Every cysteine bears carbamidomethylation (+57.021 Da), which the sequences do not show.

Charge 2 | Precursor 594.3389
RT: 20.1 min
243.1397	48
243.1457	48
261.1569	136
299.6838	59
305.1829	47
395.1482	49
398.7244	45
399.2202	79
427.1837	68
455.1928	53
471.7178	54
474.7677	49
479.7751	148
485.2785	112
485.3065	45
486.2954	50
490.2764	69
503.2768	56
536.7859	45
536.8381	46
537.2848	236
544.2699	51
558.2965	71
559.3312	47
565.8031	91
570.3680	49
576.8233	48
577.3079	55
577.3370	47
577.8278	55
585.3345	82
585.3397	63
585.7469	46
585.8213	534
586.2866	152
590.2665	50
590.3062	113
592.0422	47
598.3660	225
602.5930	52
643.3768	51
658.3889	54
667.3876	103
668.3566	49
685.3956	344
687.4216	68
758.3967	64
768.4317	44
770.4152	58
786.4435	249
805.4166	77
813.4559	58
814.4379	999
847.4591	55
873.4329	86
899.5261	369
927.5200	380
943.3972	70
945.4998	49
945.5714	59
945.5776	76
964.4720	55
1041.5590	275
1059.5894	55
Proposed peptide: RNTLISELNK, 99%
PTMs: none | Theoretical neutral mass: 1186.6670 Da | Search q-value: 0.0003 | Neutral mass: 1186.663 Da
Fragment assignments: 261.16 [y2], 503.28 [y4], 590.31 [y5], 485.28 [b4], 598.37 [b5], 299.68 [b5 2+], 685.40 [b6], 814.44 [b7], 927.52 [b8], 1041.56 [b9], 243.15 [y2-H2O], 899.53 [y8-H2O], 667.39 [b6-H2O], 668.36 [b6-NH3], 398.72 [b7-H2O 2+], 570.37 [a5], 786.44 [a7], 585.33 [precursor-H2O 2+], 585.82 [precursor-NH3 2+]

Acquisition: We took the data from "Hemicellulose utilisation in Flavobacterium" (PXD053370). The sample was obtained from Flavobacterium sp. F52. Whole-cell proteomics of Flavobacterium strains grown on xyloglucan versus glucose as sole carbon source to identify the machinery for xyloglucan utilisation. Triplicate cultures were compared by label-free quantification, revealing an induced polysaccharide utilisation locus (XyGUL). Experimental condition: strain: DSM2064 (UW101); material: whole cells; medium: minimal A medium with xyloglucan. The proteins were cleaved with trypsin. Tandem mass spectra were obtained on Orbitrap Fusion.